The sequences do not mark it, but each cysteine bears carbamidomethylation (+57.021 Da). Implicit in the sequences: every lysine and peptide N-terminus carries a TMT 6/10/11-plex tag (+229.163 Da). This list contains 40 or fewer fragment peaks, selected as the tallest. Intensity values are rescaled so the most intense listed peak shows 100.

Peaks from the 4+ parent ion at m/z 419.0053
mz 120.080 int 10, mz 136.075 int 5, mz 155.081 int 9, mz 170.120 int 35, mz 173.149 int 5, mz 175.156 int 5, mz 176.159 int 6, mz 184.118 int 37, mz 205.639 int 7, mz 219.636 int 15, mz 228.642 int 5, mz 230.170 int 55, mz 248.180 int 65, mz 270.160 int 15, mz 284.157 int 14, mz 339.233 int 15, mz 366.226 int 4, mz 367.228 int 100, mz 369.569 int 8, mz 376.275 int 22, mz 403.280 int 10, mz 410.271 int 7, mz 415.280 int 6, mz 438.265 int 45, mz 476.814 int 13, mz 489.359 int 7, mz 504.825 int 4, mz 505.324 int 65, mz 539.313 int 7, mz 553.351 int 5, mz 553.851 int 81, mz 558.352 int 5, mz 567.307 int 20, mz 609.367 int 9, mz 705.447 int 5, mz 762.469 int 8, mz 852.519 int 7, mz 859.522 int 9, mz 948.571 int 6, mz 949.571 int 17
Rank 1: HAEKIQ(+0.98)MK
ID confidence: fair
Fragment matches: 376.275 = y1; 553.851 = y5^2+; 369.569 = y5^3+; 367.228 = b1; 184.118 = b1^2+; 438.265 = b2; 219.636 = b2^2+; 567.307 = b3; 284.157 = b3^2+; 609.367 = y6-H2O^2+; 339.233 = a1; 410.271 = a2; 539.313 = a3; 230.170 = whole tag

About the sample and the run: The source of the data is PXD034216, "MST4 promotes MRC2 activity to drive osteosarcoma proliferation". This one is from Homo sapiens. Experimental condition: strain: SaOS-2; material: osteosarcoma cells; tmt mix: MST4 overexpression and empty vector control, three replicates each. Enzyme: trypsin. Recorded with HCD fragmentation (instrument: Orbitrap Fusion).